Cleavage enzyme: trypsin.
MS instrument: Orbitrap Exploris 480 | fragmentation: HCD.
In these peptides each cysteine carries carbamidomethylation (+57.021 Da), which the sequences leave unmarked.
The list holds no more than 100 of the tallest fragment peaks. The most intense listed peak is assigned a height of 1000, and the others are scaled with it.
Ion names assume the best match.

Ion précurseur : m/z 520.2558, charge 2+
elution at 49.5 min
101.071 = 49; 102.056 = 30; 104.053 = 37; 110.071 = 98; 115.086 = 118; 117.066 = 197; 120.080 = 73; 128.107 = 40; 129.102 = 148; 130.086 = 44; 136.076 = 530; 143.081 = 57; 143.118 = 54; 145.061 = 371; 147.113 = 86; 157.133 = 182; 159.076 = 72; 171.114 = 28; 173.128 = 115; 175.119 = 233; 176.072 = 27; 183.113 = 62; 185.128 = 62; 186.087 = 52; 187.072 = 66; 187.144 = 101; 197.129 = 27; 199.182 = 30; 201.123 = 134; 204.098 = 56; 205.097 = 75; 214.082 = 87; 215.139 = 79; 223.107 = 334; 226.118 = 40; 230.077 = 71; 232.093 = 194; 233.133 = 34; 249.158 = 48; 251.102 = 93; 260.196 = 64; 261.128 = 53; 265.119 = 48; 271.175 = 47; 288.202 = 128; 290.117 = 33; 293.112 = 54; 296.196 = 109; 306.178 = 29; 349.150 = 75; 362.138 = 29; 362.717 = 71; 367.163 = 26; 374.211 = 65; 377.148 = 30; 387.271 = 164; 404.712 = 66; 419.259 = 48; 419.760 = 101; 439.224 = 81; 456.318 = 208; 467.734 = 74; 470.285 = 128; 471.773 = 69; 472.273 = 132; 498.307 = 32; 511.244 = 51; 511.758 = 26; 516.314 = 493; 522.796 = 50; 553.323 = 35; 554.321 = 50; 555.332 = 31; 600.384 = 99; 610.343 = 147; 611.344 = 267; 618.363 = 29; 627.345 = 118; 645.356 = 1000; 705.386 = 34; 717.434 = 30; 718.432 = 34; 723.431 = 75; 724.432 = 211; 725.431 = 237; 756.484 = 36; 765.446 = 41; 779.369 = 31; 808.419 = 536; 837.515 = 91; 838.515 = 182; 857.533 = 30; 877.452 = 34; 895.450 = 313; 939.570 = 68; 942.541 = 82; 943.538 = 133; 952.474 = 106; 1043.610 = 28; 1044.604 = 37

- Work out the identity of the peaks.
  175.119 -> y1; 288.202 -> y2; 387.271 -> y3; 516.314 -> y4; 645.356 -> y5; 808.419 -> y6; 404.712 -> y6^2+; 895.450 -> y7; 952.474 -> y8; 145.061 -> b2; 232.093 -> b3; 271.175 -> y2-NH3; 498.307 -> y4-H2O; 627.345 -> y5-H2O; 439.224 -> y7-H2O^2+; 467.734 -> y8-H2O^2+; 214.082 -> b3-H2O; 377.148 -> b4-H2O; 117.066 -> a2; 204.098 -> a3; 223.107 -> internal-SY-CO; 251.102 -> internal-SY; 265.119 -> internal-YE-CO; 293.112 -> internal-YE; 102.056 -> immonium E; 136.076 -> immonium Y

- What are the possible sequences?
  SGSYEEVLR [99%]

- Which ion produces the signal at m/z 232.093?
  For m/z 232.093, the assignment is b3: the first 3 residues (SGS), charge 1+.

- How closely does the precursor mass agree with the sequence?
  The m/z should be 520.2564 in theory, so the error is -1.1 ppm.

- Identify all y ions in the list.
  y1, y2, y3, y4, y5, y6, y7 and y8.

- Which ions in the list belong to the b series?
  b2 and b3.